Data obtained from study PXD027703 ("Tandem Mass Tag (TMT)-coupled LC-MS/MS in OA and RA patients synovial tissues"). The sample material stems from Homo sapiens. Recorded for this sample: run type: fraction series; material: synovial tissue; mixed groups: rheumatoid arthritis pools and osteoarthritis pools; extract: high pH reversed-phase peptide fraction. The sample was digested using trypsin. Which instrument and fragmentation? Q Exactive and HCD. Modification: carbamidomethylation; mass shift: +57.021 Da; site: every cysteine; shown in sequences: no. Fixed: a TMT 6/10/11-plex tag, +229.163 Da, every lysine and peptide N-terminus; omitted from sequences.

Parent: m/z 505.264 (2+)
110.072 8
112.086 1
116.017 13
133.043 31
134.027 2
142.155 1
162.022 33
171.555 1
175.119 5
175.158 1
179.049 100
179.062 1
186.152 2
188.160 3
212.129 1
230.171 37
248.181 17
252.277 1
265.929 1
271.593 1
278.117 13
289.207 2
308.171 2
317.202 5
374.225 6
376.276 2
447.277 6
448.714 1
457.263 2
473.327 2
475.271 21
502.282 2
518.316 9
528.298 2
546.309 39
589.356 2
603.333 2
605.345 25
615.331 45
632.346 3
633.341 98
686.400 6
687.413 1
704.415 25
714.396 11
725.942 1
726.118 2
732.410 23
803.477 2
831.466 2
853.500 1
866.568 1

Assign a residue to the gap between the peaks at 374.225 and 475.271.
A residue mass of 101.048, that of threonine (T), matches the observed gap of 101.046.

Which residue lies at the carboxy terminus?
The residue is cysteine (C).

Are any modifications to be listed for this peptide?
No, none to report.

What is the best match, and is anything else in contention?
SGTASVVC (high)

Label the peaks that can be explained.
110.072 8 ?
112.086 1 ?
116.017 13 ?
133.043 31 immonium C(cam)
134.027 2 ?
142.155 1 ?
162.022 33 ?
171.555 1 ?
175.119 5 ?
175.158 1 ?
179.049 100 y1
179.062 1 ?
186.152 2 ?
188.160 3 ?
212.129 1 ?
230.171 37 intact tag
248.181 17 ?
252.277 1 ?
265.929 1 ?
271.593 1 ?
278.117 13 y2
289.207 2 a1
308.171 2 ?
317.202 5 b1
374.225 6 b2
376.276 2 ?
447.277 6 a3
448.714 1 ?
457.263 2 b3-H2O
473.327 2 ?
475.271 21 b3
502.282 2 ?
518.316 9 a4
528.298 2 b4-H2O
546.309 39 b4
589.356 2 ?
603.333 2 ?
605.345 25 a5
615.331 45 b5-H2O
632.346 3 ?
633.341 98 b5
686.400 6 ?
687.413 1 ?
704.415 25 a6
714.396 11 b6-H2O
725.942 1 ?
726.118 2 ?
732.410 23 b6
803.477 2 ?
831.466 2 ?
853.500 1 ?
866.568 1 ?

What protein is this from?
Immunoglobulin kappa constant (IGKC, P01834), residues 20 to 27; the same sequence is also encoded elsewhere (other genes: 1).

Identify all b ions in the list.
b1, b2, b3, b4, b5 and b6.

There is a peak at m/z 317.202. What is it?
m/z 317.202 represents b1, namely the first residue (S), charge 1+.